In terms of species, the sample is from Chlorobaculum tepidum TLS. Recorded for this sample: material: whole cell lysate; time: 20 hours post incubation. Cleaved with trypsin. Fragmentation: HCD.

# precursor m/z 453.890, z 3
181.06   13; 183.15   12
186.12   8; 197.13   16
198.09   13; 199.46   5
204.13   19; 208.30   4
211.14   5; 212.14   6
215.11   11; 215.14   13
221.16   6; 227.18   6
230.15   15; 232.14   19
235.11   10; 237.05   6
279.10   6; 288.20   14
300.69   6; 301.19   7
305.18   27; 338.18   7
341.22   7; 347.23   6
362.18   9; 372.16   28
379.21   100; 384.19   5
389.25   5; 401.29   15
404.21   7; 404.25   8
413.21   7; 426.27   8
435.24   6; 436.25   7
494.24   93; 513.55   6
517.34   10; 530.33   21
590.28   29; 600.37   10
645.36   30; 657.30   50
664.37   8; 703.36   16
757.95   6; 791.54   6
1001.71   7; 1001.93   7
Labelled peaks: 212.14: b2-H2O; 215.11: y2-NH3; 230.15: b2; 232.14: y2; 279.10: YD internal; 301.19: b3; 362.18: y3-NH3; 379.21: y3; 494.24: y4; 590.28: b6; 657.30: y5; 703.36: b7
Top candidate: TKASSDLYDFGR - very high, 99%
Chemical formula: C59H90N16O21
Explained intensity: 47%
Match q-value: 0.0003
Residues the ladder does not order: T1-K2, S4-D6, G11-R12